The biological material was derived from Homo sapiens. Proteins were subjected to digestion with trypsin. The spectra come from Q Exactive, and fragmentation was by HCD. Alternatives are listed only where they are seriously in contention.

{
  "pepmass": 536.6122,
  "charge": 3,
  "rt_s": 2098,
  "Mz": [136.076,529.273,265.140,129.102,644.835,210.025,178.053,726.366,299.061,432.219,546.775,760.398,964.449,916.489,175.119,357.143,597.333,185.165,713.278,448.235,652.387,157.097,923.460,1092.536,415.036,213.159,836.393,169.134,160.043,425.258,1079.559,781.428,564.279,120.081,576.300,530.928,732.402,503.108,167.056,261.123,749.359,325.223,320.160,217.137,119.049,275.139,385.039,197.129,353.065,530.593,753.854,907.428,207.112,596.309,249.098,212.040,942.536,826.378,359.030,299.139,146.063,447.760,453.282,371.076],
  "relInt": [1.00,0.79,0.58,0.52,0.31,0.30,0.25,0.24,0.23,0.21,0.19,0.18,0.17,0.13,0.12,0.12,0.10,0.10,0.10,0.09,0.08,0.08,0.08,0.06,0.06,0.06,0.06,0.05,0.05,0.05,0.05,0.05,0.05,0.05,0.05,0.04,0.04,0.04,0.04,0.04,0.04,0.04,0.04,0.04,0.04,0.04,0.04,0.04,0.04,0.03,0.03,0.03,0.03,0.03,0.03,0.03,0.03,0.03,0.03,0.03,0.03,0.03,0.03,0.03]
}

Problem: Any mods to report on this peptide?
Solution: No reportable modification.

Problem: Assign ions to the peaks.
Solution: a2 at 129.102 | Imm-Y at 136.076 | b2 at 157.097 | int(PV-CO) at 169.134 | y1 at 175.119 | int(PV) at 197.129 | int(YP) at 261.123 | y5²⁺ at 265.140 | b3 at 320.160 | int(PVK) at 325.223 | y4 at 432.219 | int(PVKGA) at 453.282 | y5 at 529.273 | y11²⁺ at 546.775 | y12²⁺ at 596.309 | y13²⁺ at 644.835 | y14²⁺ at 726.366 | y7 at 749.359 | y8 at 836.393 | y9 at 907.428 | b10 at 916.489 | y10 at 964.449 | b11 at 1079.559 | y11 at 1092.536

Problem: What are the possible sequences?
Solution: {"GVYPVKGASGYPGAER": "99%"}

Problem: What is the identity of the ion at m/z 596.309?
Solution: m/z 596.309 corresponds to y12²⁺, i.e. the last 12 residues (VKGASGYPGAER), charge 2+.

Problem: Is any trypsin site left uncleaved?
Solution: 1 missed, following K6.

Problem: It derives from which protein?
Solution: Zinc finger protein 738 (ZNF738, Q8NE65), residues 7 to 22.